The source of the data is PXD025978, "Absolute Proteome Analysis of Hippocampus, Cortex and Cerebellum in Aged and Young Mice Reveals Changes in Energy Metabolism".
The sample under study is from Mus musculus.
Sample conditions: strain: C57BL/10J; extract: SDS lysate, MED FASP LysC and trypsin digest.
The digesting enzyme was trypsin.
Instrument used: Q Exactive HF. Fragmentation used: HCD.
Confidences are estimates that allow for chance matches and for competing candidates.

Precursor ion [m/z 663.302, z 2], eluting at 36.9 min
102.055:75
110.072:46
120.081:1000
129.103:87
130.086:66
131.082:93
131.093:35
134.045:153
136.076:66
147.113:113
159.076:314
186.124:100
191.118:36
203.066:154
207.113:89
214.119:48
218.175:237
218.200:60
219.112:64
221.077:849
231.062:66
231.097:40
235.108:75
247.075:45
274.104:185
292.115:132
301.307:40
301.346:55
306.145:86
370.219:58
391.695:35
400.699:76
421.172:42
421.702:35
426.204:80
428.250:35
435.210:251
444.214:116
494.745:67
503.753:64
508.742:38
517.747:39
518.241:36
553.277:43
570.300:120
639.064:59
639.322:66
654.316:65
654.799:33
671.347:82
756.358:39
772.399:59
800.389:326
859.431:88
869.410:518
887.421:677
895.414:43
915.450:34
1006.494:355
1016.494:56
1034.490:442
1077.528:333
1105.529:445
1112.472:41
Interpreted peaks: 134.045 y1; 221.077 y2; 292.115 y3; 214.119 b2; 370.219 b3; 570.300 b5; 671.347 b6; 800.389 b7; 400.699 b7(2+); 887.421 b8; 444.214 b8(2+); 1034.490 b9; 517.747 b9(2+); 1105.529 b10; 203.066 y2-H2O; 274.104 y3-H2O; 421.172 y4-H2O; 654.316 b6-NH3; 391.695 b7-H2O(2+); 869.410 b8-H2O; 435.210 b8-H2O(2+); 508.742 b9-H2O(2+); 186.124 a2; 772.399 a7; 859.431 a8; 1006.494 a9; 1077.528 a10; 131.082 internal AS-CO; 159.076 internal AS; 191.118 internal FA-CO; 207.113 internal SF-CO; 219.112 internal FA; 231.097 internal TE; 235.108 internal SF; 306.145 internal SFA; 102.055 imm(E); 120.081 imm(F)
ID: NVREATESFASD (99%)
Theoretical neutral mass: 1324.5895 Da; Share of listed intensity explained: 82%; Bonds covered: 9 of 11; Organism: Mus musculus; Measured neutral mass: 1324.589 Da